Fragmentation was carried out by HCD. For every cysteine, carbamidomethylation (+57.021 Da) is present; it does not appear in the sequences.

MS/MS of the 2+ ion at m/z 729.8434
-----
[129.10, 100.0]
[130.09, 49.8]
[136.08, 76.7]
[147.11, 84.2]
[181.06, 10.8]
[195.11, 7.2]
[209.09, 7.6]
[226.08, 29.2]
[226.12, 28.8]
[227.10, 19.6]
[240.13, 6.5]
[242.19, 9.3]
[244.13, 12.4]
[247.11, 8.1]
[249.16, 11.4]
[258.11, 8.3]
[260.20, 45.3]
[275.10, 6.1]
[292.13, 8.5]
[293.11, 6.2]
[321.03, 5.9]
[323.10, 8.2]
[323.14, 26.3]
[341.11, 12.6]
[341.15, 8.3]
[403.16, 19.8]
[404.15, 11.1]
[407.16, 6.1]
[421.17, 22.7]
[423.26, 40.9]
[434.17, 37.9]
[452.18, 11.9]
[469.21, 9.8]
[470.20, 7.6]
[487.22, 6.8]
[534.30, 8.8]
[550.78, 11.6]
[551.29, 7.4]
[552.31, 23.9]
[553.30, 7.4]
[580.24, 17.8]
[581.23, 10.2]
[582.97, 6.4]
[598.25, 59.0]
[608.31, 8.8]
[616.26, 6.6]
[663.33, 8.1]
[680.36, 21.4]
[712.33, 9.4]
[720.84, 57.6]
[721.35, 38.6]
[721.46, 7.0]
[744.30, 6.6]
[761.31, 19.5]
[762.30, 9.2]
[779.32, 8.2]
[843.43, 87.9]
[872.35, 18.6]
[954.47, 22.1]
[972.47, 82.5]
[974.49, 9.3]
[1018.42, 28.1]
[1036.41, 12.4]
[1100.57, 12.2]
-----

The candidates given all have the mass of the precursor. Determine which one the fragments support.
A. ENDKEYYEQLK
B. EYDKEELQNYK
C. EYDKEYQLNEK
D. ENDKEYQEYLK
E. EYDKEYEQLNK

Option D. The b and y ions that match come to 11 for A, 2 for B, 2 for C, 13 for D and 2 for E.

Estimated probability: 99%
Identified fragments: 129.10 y1-H2O | 130.09 y1-NH3 | 136.08 immonium Y | 147.11 y1 | 226.08 b2-H2O | 242.19 y2-H2O | 244.13 internal-DK | 258.11 internal-QE | 260.20 y2 | 292.13 internal-YQ | 341.11 b3-H2O | 403.16 internal-EYQ-H2O | 421.17 internal-EYQ | 423.26 y3 | 469.21 b4-H2O | 487.22 b4 | 534.30 y4-H2O | 550.78 y8++ | 552.31 y4 | 598.25 b5-H2O | 608.31 y9++ | 616.26 b5 | 663.33 y5-NH3 | 680.36 y5 | 720.84 parent-H2O++ | 761.31 b6-H2O | 762.30 b6-NH3 | 779.32 b6 | 843.43 y6 | 954.47 y7-H2O | 972.47 y7 | 1018.42 b8-H2O | 1100.57 y8